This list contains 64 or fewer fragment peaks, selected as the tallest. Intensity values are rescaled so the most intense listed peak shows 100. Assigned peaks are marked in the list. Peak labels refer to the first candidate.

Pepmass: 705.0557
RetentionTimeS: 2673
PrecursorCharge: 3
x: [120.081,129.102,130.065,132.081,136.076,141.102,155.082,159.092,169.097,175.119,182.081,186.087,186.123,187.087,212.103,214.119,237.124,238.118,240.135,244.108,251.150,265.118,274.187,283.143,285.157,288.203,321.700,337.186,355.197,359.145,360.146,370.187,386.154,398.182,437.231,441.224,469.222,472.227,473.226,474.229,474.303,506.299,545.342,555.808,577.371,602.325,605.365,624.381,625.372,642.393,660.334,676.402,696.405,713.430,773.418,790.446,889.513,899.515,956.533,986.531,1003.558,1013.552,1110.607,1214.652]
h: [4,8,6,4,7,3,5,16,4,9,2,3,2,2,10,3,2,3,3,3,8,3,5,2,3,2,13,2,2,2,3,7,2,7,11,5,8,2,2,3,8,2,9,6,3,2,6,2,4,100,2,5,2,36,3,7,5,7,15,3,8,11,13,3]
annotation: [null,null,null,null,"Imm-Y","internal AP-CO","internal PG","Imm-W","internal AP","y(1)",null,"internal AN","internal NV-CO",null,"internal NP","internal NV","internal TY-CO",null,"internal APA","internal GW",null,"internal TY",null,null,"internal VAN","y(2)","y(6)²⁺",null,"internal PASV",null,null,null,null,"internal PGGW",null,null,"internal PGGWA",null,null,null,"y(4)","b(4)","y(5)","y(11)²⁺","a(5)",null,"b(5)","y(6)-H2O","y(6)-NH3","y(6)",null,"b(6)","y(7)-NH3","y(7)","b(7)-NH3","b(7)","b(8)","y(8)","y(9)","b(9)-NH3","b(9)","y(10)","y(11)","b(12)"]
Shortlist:
- KITYVANVNPGGWAPASVLR | 99%
Mods: none
Precursor error: -1.3 ppm
Bonds covered: 15 of 19
Protein: Ceramide transfer protein (CERT1, Q9Y5P4)
Protein's organism: Homo sapiens
Observed mass: 2112.145 Da
Residues the ladder does not order: K1-Y4, S17-V18

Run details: Biological source: Homo sapiens. The peptide ions were fragmented by HCD.